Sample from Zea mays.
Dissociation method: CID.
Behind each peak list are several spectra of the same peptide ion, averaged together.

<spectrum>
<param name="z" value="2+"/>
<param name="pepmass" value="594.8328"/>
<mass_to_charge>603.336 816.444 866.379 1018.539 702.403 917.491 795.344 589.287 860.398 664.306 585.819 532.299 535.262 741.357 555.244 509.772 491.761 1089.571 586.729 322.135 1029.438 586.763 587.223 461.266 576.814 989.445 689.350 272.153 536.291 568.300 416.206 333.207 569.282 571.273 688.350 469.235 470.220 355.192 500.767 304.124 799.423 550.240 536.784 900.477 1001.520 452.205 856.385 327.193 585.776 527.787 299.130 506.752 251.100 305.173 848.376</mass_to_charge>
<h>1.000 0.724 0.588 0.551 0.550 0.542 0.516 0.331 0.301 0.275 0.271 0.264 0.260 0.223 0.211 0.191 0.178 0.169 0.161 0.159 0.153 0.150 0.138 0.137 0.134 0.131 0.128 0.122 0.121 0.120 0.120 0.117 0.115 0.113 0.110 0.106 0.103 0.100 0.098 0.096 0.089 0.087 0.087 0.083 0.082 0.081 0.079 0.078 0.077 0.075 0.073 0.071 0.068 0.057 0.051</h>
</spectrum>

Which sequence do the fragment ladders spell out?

For the precursor at m/z 594.8328 in charge state 2+, the neutral mass is 1187.651 Da.

y fragments, read from the C-terminus, starting with one water and one proton (19.018):
y ion 333.207: +314.189 = maybe K + W; order not shown
y ion 461.266: +128.059 = Q
y ion 532.299: +71.033 = A
y ion 603.336: +71.037 = A
y ion 702.403: +99.067 = V
y ion 816.444: +114.041 = N
y ion 917.491: +101.047 = T
y ion 1018.539: +101.048 = T
y ion 1089.571: +71.032 = A
Intact peptide (MH+) less the final y ion: 99.09 = V

That gives VATTNVAAQ[gap 314.189]; these steps do not settle the rest.

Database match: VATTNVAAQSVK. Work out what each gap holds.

314.189 Da is SVK, whose residues add up to 314.195.
The whole peptide comes to 1187.651 Da, against 1187.651 measured.

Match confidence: near certain, 99%
Explained peaks: {"y6": 603.34, "y8": 816.44, "y10": 1018.54, "y7": 702.40, "y9": 917.49, "precursor-H2O^2": 585.82, "y5": 532.30, "y10^2": 509.77, "y11": 1089.57, "y4": 461.27, "b3": 272.15, "b6-H2O": 568.30, "TTNV internal": 416.21, "y3": 333.21, "b6-NH3": 569.28, "b5-H2O": 469.24, "b5-NH3": 470.22, "b4-H2O": 355.19, "y10-H2O^2": 500.77, "y8-NH3": 799.42}